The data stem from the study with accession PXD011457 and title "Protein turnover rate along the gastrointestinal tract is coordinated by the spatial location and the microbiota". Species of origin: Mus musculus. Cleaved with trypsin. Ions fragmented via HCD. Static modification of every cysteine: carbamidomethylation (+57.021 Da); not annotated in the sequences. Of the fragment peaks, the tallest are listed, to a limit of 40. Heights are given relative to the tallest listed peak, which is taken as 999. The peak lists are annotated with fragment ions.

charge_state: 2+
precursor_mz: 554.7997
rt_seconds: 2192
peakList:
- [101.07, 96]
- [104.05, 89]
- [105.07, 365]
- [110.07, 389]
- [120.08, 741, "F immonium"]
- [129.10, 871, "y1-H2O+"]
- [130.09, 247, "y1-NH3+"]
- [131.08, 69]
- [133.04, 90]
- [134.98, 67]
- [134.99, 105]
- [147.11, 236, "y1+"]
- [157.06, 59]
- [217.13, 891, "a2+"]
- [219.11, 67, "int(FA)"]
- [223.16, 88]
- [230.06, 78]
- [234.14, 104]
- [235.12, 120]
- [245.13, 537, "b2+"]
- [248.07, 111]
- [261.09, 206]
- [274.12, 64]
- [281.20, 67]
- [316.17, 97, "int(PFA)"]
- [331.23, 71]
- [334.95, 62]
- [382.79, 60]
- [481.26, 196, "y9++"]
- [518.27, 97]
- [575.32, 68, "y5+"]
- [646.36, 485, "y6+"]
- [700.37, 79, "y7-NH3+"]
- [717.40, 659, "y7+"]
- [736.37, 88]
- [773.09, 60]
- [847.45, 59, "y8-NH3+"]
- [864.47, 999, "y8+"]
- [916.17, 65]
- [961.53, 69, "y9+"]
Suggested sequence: FPFAANSRAK [near certain]
Formula: C51H77N15O13; Mass error: +2.1 ppm; Backbone bonds with an ion: 6 of 9; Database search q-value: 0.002; Protein match: Dihydrolipoyl dehydrogenase, mitochondrial (Dld, O08749); Residues: 421-430; Neutral mass: 1107.585 Da